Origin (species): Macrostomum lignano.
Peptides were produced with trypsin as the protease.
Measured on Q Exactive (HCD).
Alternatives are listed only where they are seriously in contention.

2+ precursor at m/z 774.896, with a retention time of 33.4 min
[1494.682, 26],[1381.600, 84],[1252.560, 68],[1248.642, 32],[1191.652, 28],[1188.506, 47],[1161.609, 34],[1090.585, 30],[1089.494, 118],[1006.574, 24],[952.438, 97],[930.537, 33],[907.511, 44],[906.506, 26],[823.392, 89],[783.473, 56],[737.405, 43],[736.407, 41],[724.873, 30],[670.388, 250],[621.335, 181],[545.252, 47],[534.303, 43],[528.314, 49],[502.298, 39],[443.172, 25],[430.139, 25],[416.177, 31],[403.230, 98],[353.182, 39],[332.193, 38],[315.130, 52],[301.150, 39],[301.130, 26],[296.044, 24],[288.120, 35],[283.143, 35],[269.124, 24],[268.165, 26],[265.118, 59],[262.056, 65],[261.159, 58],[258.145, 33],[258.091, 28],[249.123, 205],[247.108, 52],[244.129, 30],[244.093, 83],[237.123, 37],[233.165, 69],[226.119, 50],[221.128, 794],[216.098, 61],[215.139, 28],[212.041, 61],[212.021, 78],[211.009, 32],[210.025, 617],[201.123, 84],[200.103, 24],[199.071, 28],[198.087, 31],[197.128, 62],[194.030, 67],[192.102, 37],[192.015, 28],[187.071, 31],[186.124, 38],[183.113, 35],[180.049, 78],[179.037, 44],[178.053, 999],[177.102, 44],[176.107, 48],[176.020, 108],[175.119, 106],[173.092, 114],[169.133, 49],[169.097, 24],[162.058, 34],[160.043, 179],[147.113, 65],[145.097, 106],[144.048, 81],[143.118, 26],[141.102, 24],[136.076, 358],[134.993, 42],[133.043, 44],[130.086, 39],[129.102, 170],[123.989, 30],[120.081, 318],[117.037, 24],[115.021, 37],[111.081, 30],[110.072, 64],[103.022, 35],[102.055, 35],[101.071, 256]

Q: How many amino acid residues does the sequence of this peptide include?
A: 15 amino acid residues.

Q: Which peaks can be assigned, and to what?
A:
mz,ion
147.113,y1
403.230,y4
502.298,y5
670.388,y7
783.473,y8
930.537,y9
1161.609,y11
1248.642,y12
173.092,b2
301.150,b3
129.102,y1-H2O
130.086,y1-NH3
258.145,y2-NH3
283.143,b3-H2O
145.097,a2
101.071,immonium Q
120.081,immonium F
133.043,immonium C(cam)

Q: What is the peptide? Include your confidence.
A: TAQSAC(+57.02)FLPAVGAQK [99%]
Apparently also in the isolation window: TFYTADQIEYHESDSPVYR [z=3] - y1 175.119, b2 249.123, y4 534.303, y5 621.335, y7 823.392, y8 952.438, y9 1089.494, y10 1252.560, y11 1381.600, y12 1494.682